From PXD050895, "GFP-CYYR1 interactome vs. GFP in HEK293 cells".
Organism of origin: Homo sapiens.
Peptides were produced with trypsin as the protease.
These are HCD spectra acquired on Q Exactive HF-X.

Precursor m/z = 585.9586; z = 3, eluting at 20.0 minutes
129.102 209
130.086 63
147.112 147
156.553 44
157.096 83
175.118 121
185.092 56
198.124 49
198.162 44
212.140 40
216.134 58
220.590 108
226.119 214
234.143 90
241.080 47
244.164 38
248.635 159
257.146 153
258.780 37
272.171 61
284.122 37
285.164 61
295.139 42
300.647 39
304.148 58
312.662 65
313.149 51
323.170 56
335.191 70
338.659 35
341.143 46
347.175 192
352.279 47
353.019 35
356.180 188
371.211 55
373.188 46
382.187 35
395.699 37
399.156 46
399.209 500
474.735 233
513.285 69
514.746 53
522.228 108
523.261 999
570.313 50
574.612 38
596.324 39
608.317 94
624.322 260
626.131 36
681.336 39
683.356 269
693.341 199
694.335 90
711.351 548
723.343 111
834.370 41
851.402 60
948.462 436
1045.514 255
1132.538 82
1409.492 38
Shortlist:
  RQNPQSPPQDSSVTSK (very strong, 99%)
Modifications: none; Monoisotopic mass: 1754.8547 Da; Precursor error: -0.4 ppm; Backbone bonds with an ion: 12 of 15; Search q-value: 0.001; Organism: Homo sapiens; Precursor neutral mass: 1754.854 Da; Stretches of unproven order: R1-Q2, S11-V13
Ions assigned: 523.261 y10 2+, 711.351 b6, 399.209 b3, 948.462 y9, 683.356 a6, 624.322 b5, 1045.514 y10, 474.735 y9 2+, 226.119 internal PQ, 129.102 y1-H2O, 693.341 b6-H2O, 347.175 b6-H2O 2+, 356.180 b6 2+, 248.635 b4 2+, 147.112 y1, 723.343 y7, 608.317 y6, 694.335 b6-NH3, 234.143 y2, 157.096 internal SP-CO, 1132.538 y11, 335.191 y3, 312.662 b5 2+, 130.086 y1-NH3, 285.164 b2, 851.402 y8, 304.148 b5-NH3 2+, 216.134 y2-H2O, 323.170 internal PPQ, 185.092 internal SP, 371.211 a3, 514.746 y10-NH3 2+, 313.149 internal PQS, 198.124 internal PQ-CO, 341.143 internal PQD, 295.139 internal PQS-H2O, 834.370 y8-NH3, 596.324 a5, 395.699 b7-H2O 2+, 382.187 b3-NH3